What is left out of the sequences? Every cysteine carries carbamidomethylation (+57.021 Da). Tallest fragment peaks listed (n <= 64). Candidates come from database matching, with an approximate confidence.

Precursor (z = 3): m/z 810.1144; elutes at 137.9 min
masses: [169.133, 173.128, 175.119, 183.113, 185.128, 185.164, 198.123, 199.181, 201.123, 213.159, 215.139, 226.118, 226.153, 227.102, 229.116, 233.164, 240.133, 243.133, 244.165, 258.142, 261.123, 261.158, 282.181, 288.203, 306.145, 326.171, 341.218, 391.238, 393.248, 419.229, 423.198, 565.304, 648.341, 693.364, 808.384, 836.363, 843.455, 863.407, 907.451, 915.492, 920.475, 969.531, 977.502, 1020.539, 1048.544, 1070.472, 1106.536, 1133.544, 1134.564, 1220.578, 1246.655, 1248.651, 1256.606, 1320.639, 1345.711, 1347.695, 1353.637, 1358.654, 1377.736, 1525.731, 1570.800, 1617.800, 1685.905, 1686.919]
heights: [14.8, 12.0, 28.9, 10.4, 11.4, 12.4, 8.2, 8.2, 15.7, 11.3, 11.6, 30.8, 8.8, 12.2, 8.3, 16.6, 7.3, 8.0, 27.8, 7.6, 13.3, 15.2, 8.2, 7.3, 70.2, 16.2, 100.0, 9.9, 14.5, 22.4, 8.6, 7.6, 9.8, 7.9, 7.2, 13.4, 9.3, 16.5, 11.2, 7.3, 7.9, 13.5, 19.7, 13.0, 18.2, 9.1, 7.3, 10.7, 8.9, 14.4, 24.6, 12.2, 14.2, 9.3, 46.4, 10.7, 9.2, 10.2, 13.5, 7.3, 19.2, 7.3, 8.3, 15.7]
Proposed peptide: SAFLVPQPEVIDVQHSQIVPPK
Posterior probability: 60%
Close rivals: something unlisted [40%]
Measured neutral mass: 2427.321 Da
Assigned peaks:
341.218 → y3+
306.145 → b3+
244.165 → y2+
419.229 → b4+
326.171 → int(PEV)
1686.919 → y15+ isotope
1377.736 → b13-H2O+
843.455 → y15++
226.153 → y2-H2O+
1685.905 → y15+

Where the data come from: Source species: Schistosoma mansoni. Experimental condition: material: male head; time: adult, 45 days after mouse infection; sex: male. The proteins had been digested by trypsin.